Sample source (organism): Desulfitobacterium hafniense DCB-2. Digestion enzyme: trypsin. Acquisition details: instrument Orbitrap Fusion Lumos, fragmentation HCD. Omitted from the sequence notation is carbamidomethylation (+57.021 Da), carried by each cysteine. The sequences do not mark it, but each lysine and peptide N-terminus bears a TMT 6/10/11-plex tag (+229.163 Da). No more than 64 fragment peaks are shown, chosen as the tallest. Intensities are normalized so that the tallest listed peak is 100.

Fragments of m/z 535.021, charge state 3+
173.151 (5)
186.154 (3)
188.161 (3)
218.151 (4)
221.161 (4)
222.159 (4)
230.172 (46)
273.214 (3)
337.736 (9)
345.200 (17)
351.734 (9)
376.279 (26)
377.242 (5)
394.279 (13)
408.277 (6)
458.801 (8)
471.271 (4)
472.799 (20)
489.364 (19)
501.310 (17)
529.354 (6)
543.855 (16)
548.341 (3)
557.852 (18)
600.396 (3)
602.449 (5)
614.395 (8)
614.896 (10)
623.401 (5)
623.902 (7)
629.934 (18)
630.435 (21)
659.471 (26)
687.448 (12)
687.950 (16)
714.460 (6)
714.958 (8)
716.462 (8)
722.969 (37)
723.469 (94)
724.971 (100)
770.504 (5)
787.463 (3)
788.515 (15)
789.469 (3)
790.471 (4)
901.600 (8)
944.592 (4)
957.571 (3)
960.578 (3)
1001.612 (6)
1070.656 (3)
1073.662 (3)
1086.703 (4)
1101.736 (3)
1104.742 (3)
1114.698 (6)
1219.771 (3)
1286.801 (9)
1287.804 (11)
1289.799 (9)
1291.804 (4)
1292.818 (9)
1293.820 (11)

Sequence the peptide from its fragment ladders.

At charge 3+, a precursor m/z of 535.021 gives a neutral mass of 1602.041 Da.

With water plus a proton (19.018) as the starting point, the y ladder from the C-terminus reads:
y1 376.279: +357.261 = K(+229.16)
y2 489.364: +113.085 = L/I
y3 602.449: +113.085 = L/I
y4 659.471: +57.022 = G
y5 788.515: +129.044 = E
y6 901.600: +113.085 = L/I
Mass difference, last y ion to MH+: 701.45 = a gap that may be D + K(+229.16), after taking off the terminal +229.16 (this step gives no order)

From the N-terminus, the b series, with one proton (1.007) as its origin:
b1 345.200: +344.193 = D with the terminal +229.16
b(n) 944.592: +599.392 = residues not identified by this step
b(n) 1001.612: +57.020 = G
b(n) 1114.698: +113.086 = L/I
From the final b ion to the full peptide (MH+, water subtracted): 470.34 = a gap that may be K(+229.16) + L/I (this step gives no order)

Across the two ladders, b 345.200 to the complement of y 901.600: 357.26 = K(+229.16)

It matches DKIEGLLK, which is 1602.032 Da by calculation. These steps cannot tell L from I.

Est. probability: 99%
Ions assigned:
376.279 y1
489.364 y2
602.449 y3
659.471 y4
788.515 y5
901.600 y6
629.934 y7(2+)
345.200 b1
351.734 b2(2+)
408.277 b3(2+)
944.592 b4
472.799 b4(2+)
1001.612 b5
501.310 b5(2+)
1114.698 b6
557.852 b6(2+)
614.395 b7(2+)
770.504 y5-H2O
1086.703 a6
600.396 internal KIE
230.172 tag ion
614.896 b7(2+) isotope
630.435 y7(2+) isotope